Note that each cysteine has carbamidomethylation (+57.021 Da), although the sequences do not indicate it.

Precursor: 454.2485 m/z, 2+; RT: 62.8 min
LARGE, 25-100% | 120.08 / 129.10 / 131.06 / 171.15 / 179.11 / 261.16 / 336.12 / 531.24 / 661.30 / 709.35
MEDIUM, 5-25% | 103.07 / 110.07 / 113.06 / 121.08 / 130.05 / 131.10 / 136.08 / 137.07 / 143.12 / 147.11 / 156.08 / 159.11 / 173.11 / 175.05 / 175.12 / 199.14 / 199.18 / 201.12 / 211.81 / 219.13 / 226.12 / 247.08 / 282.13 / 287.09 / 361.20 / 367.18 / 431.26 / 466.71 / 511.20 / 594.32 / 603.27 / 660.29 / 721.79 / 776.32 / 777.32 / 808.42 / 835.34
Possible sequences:
1. VVDYGINK [99%]
Mods: none
Error: +1.5 ppm
Matched intensity: 41%
Bonds covered: 6 of 7
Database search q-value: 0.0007
Fragment ions:
ion	m/z
y1-H2O	129.10
immonium Y	136.08
y1	147.11
a2	171.15
b2	199.14
y2	261.16
internal-DYG	336.12
y4	431.26
y5	594.32
y6	709.35
y7	808.42

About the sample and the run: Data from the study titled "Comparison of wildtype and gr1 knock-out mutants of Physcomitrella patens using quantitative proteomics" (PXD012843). The sample originates from Physcomitrium patens. Conditions of this sample: material: protonema; treatment: low light; mixed genotypes: wild type background (plastid roGFP2 sensor line) and gr1 knockout. Digestion protease: trypsin. Acquisition details: instrument Q Exactive, fragmentation HCD.